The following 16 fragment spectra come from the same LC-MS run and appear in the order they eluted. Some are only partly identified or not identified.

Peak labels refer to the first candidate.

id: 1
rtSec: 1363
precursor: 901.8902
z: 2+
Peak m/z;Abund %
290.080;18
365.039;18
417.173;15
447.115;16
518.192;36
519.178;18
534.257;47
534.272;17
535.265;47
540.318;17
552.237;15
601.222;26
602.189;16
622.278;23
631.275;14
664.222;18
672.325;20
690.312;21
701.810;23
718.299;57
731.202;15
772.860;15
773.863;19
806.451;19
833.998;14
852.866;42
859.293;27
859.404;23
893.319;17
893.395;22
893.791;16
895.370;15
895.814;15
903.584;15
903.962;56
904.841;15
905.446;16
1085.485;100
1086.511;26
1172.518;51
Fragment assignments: 534.272 y4; 859.404 y7; 1085.485 y9; 1172.518 y10; 518.192 b4; 631.275 b5; 718.299 b6; 534.257 y9-H2O(2+); 690.312 a6; 893.395 p-NH3(2+); 552.237 int PESTH
Proposed peptide: VC[+57.0215]EELSPESTHPDFR
Probability correct: 90%
Other contenders: none found
Matched intensity: 40%
Precursor neutral mass: 1801.766 Da
Stretches of unproven order: V1-E4, P7-E8, S9-H11, P12-R15

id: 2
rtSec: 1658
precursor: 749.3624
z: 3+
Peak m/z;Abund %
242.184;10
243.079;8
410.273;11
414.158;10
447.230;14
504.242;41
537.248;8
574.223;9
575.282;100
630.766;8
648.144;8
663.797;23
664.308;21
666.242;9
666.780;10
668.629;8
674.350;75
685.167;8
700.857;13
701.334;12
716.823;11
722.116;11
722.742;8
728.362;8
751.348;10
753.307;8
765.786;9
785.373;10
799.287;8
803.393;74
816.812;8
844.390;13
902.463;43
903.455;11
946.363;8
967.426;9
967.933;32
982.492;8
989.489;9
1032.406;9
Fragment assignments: 447.230 y5; 504.242 y6; 575.282 y7; 674.350 y8; 803.393 y9; 902.463 y10; 989.489 y11; 967.426 y19(2+); 410.273 b4; 982.492 b9; 785.373 y9-H2O; 663.797 b12-H2O(2+); 242.184 int LK
Proposed peptide: ALKPPC[+57.0215]DLSM[+15.9949]QSVEVAGSGGAR
Probability correct: 90%
Other contenders: none found
Matched intensity: 60%
Precursor neutral mass: 2245.065 Da
Stretches of unproven order: A1-K3, P5-S9, M10-Q11, S18-R22

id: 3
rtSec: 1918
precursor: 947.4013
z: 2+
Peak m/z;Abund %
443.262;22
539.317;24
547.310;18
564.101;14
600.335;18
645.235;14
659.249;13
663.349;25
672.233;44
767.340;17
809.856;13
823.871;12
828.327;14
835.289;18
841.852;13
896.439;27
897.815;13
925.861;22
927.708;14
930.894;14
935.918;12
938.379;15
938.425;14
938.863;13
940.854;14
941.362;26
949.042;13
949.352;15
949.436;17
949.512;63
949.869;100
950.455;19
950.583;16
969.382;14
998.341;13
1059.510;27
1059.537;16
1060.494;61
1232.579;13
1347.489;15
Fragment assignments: 547.310 y5; 896.439 y8; 1059.510 y9; 823.871 y14(2+); 672.233 b6; 835.289 b7; 998.341 b8; 1347.489 b11; 938.379 p-H2O(2+)
Proposed peptide: SC[+57.0215]ATDHYYFSDLTTGR
Probability correct: 90%
Other contenders: none found
Matched intensity: 22%
Precursor neutral mass: 1892.788 Da
Stretches of unproven order: S1-C2, A3-H6, F9-D11, L12-R16

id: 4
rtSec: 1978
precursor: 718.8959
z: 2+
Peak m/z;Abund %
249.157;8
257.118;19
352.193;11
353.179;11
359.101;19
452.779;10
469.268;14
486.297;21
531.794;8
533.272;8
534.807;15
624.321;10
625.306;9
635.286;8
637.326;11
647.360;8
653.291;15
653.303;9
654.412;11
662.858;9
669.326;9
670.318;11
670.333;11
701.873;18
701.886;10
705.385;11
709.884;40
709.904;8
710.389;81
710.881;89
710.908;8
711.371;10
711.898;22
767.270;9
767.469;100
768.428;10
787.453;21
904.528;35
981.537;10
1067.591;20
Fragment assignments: 486.297 y4; 767.469 y7; 904.528 y8; 452.779 y8(2+); 1067.591 y9; 257.118 b2; 533.272 b4; 670.333 b5; 469.268 y4-NH3; 352.193 b3-H2O; 353.179 b3-NH3; 653.303 b5-NH3; 709.904 p-H2O(2+); 710.389 p-NH3(2+)
Proposed peptide: QQLYHPALPTLR
Probability correct: 90%
Other contenders: none found
Matched intensity: 47%
Precursor neutral mass: 1435.777 Da
Stretches of unproven order: P6-L8, P9-R12

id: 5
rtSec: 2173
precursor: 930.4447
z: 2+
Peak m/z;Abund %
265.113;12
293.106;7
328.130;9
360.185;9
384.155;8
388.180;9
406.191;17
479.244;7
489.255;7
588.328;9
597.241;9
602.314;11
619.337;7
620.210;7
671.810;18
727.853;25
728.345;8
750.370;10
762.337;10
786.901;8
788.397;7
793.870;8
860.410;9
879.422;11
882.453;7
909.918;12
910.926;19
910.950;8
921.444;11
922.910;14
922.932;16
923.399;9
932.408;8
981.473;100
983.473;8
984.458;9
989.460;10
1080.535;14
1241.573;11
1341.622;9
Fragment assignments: 981.473 y8; 1080.535 y9; 1341.622 y11; 727.853 y12(2+); 293.106 b2; 406.191 b3; 879.422 b7; 388.180 b3-H2O; 602.314 b5-H2O; 762.337 b6-H2O; 265.113 a2; 921.444 p-H2O(2+)
Proposed peptide: EYILTC[+57.0215]VPEC[+57.0215]THPLK
Probability correct: 90%
Other contenders: none found
Matched intensity: 47%
Precursor neutral mass: 1858.875 Da
Stretches of unproven order: E1-Y2, T5-C6, P8-K15

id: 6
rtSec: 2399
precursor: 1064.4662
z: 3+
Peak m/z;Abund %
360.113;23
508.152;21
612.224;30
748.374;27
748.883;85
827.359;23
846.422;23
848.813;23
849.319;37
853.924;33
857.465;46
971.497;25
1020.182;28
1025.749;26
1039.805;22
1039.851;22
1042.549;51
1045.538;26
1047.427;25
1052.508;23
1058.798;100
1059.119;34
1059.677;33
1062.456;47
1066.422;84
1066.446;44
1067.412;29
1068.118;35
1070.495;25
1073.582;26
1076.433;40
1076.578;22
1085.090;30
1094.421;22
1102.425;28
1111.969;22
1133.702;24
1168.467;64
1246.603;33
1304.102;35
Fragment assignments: 857.465 y8; 971.497 y9; 748.374 y14(2+); 853.924 y16(2+); 848.813 b15(2+); 1066.422 b19-H2O(2+); 1102.425 b20-NH3(2+); 849.319 b15(2+) 13C
Proposed peptide: ENDPMDSHQSQESPNPENIANPLEGNVTK
Probability correct: 60%
Other contenders: none found
Precursor neutral mass: 3190.377 Da

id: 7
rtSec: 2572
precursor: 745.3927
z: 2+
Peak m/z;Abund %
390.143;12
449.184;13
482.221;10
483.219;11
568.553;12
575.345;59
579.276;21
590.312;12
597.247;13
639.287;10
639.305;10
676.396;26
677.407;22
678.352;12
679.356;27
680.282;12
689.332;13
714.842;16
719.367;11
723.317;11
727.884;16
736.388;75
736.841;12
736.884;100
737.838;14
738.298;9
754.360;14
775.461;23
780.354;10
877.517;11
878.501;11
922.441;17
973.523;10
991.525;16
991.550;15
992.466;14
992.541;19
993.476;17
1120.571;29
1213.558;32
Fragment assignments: 575.345 y5; 676.396 y6; 775.461 y7; 991.550 y9; 1120.571 y10; 973.523 y9-H2O; 482.221 b4-NH3; 597.247 b5-NH3; 736.388 p-H2O(2+); 736.884 p-NH3(2+)
Proposed peptide: QQLEDTVTPIFAK
Probability correct: 90%
Other contenders: none found
Matched intensity: 45%
Precursor neutral mass: 1488.771 Da
Stretches of unproven order: Q1-L3, D5-T6, P9-K13

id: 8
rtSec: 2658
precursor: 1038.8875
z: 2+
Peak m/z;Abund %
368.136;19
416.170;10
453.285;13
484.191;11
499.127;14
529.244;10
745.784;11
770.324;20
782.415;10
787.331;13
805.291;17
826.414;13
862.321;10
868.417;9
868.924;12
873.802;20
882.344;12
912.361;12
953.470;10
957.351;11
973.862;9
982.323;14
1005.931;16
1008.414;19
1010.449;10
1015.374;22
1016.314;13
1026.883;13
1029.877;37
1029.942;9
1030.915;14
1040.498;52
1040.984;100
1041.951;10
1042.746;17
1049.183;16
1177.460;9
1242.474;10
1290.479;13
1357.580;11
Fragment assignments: 1015.374 y12; 1290.479 y15; 787.331 b7; 862.321 b19(2+); 882.344 b20-NH3(2+); 1029.877 p-H2O(2+)
Proposed peptide: EEKDPGMGAM[+15.9949]GGMGGGMGGGMF
Probability correct: 50%
Other contenders: none found
Precursor neutral mass: 2075.760 Da

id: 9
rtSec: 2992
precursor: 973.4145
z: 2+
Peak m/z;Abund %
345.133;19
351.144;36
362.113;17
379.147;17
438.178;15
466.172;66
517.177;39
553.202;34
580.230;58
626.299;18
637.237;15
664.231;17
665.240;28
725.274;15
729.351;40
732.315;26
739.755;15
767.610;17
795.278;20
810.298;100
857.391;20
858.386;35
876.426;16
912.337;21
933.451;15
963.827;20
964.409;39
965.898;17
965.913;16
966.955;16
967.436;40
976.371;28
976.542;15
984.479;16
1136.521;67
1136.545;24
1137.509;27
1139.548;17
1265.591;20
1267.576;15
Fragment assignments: 729.351 y7; 876.426 y8; 1136.545 y10; 1265.591 y11; 379.147 b3; 466.172 b4; 553.202 b5; 810.298 b7; 732.315 y13-NH3(2+); 664.231 b6-NH3; 351.144 a3; 438.178 a4; 964.409 p-H2O(2+)
Proposed peptide: C[+57.0215]AFSSQEPYFGYSGAFK
Probability correct: 90%
Other contenders: none found
Matched intensity: 41%
Precursor neutral mass: 1944.814 Da
Stretches of unproven order: C1-F3, P8-Y9, G11-K17

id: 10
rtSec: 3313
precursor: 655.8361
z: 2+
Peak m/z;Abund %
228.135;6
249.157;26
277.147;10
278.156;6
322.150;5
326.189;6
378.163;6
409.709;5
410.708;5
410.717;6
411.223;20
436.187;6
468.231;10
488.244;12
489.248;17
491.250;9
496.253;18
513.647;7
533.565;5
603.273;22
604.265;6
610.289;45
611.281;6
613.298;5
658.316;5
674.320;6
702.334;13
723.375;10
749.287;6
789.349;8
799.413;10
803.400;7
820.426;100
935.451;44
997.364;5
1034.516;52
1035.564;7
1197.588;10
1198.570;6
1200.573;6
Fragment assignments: 496.253 y3; 610.289 y4; 723.375 y5; 820.426 y6; 410.717 y6(2+); 935.451 y7; 468.231 y7(2+); 1034.516 y8; 1197.588 y9; 277.147 b2; 491.250 b4; 803.400 y6-NH3; 249.157 a2; 378.163 int YVD; 488.244 int PINY; 674.320 int PINYW
Proposed peptide: LYVDPINYWK
Probability correct: 99%
Other contenders: none found
Matched intensity: 66%
Precursor neutral mass: 1309.658 Da
Stretches of unproven order: Y8-K10

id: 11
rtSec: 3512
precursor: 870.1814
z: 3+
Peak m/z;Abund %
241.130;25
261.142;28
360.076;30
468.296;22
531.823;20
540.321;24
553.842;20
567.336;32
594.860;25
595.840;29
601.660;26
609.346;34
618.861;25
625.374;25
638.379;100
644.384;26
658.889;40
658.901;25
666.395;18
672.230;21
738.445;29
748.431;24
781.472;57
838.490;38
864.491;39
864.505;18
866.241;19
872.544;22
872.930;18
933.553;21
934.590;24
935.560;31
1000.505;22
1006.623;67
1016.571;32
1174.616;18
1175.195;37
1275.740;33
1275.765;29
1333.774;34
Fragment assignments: 781.472 y7; 1006.623 y9; 1275.765 y12; 638.379 y12(2+); 738.445 y14(2+); 625.374 b7; 934.590 b10; 531.823 b11(2+); 567.336 b12(2+); 1333.774 b14; 1175.195 b24(2+); 935.560 y18-NH3(2+); 609.346 b13-NH3(2+); 658.889 b14-NH3(2+); 864.505 p-NH3(3+)
Proposed peptide: GVAGALRPLVQATVPATPKPPVLDLK
Probability correct: 90%
Other contenders: none found
Matched intensity: 48%
Precursor neutral mass: 2607.522 Da
Stretches of unproven order: G1-R7, P8-V10, T13-V14, P15-T17, P18-K19, P20-D24, L25-K26

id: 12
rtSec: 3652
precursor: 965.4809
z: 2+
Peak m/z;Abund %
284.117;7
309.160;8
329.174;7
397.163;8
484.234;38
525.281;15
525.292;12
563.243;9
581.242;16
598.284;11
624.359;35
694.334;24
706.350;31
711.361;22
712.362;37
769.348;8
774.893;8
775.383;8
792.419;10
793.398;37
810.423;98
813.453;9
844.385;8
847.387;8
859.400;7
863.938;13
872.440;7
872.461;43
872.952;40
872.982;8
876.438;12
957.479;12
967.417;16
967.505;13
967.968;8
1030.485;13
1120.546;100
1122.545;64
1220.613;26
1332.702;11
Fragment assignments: 706.350 y6; 1120.546 y10; 1332.702 y12; 872.461 y16(2+); 284.117 b3; 484.234 b5; 598.284 b6; 711.361 b7; 810.423 b8; 863.938 y16-NH3(2+); 581.242 b6-NH3; 694.334 b7-NH3; 792.419 b8-H2O; 793.398 b8-NH3
Proposed peptide: GEPVTNLVPSMVSLEETK
Probability correct: 90%
Other contenders: none found
Matched intensity: 53%
Precursor neutral mass: 1928.947 Da
Stretches of unproven order: G1-E2, V4-T5, P9-V12, S13-K18

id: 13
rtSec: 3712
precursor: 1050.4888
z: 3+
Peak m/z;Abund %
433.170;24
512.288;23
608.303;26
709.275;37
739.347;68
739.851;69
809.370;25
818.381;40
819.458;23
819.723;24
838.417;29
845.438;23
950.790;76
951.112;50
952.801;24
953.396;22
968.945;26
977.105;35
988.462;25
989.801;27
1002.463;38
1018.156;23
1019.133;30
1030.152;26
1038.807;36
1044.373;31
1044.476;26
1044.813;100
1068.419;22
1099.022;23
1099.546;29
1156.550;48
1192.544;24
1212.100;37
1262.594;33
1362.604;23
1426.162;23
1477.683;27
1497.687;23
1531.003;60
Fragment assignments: 1192.544 y11; 1477.683 y14; 739.347 y14(2+); 818.381 y16(2+); 1212.100 y22(2+); 809.370 y16-H2O(2+); 1497.687 b13-NH3; 1044.476 p-H2O(3+); 1044.813 p-NH3(3+); 433.170 int PSTM[+15.9949]; 739.851 y14(2+) 13C
Proposed peptide: EGNPNNTLDFLWLGTPSTM[+15.9949]TTSASSHLNK
Probability correct: 60%
Other contenders: none found
Precursor neutral mass: 3148.445 Da

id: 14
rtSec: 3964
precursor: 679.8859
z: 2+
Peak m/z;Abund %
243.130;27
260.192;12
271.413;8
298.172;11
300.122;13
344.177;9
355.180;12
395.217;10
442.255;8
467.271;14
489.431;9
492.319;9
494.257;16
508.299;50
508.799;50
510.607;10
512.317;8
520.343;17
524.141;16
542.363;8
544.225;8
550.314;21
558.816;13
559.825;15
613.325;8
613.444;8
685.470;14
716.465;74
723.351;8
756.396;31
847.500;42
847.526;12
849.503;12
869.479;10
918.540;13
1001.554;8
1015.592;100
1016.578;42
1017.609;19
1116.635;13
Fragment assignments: 260.192 y2; 520.343 y4; 716.465 y6; 847.500 y7; 918.540 y8; 1015.592 y9; 508.299 y9(2+); 1116.635 y10; 558.816 y10(2+); 243.130 b2; 344.177 b3; 550.314 y10-NH3(2+); 494.257 b5-H2O; 508.799 y9(2+) 13C
Proposed peptide: ELTPAMPVIFIK
Probability correct: 99%
Other contenders: none found
Matched intensity: 58%
Precursor neutral mass: 1357.757 Da
Stretches of unproven order: E1-L2, P7-V8, I9-F10, I11-K12

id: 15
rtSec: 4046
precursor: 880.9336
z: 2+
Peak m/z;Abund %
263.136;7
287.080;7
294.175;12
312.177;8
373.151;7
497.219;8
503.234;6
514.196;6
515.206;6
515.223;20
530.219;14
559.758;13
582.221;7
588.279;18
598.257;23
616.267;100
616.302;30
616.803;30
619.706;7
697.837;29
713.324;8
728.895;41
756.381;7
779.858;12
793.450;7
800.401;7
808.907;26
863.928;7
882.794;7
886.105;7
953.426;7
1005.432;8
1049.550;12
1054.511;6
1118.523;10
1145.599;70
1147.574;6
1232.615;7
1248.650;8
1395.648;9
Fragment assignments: 1145.599 y9; 728.895 y12(2+); 808.907 y13(2+); 515.223 b5; 616.267 b6; 713.324 b7; 800.401 y13-NH3(2+); 287.080 b3-H2O; 598.257 b6-H2O; 588.279 a6
Proposed peptide: GSC[+57.0215]PLTPEQGFWLLR
Probability correct: 90%
Other contenders: none found
Matched intensity: 51%
Precursor neutral mass: 1759.853 Da
Stretches of unproven order: G1-S2, P4-L5, E8-R15

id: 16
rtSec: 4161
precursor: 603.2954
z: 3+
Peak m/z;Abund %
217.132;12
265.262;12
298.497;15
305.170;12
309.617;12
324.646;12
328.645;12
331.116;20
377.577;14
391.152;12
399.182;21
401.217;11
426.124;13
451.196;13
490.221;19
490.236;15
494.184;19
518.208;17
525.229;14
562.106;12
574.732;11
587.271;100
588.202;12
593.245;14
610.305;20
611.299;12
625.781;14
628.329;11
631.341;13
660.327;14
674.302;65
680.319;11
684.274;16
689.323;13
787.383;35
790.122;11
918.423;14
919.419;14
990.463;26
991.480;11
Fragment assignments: 490.221 y4; 587.271 y5; 674.302 y6; 787.383 y7; 918.423 y8; 593.245 b5; 328.645 y6-H2O(2+); 494.184 int YTND; 919.419 y8 13C
Proposed peptide: VYTNDILAMLSPEGER
Probability correct: 90%
Other contenders: none found
Matched intensity: 40%
Precursor neutral mass: 1806.864 Da
Stretches of unproven order: V1-D5, I6-A8, E13-R16

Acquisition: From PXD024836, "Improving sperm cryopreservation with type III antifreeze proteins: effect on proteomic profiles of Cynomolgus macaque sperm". Washed sperm were sonicated in lysis buffer, and protein was quantified by BCA and digested with trypsin. Peptides were separated on a 25 cm C18 column with a nanoElute UHPLC and analysed label-free on a timsTOF Pro in PASEF mode. Protease used: trypsin. Data were collected on timsTOF Pro.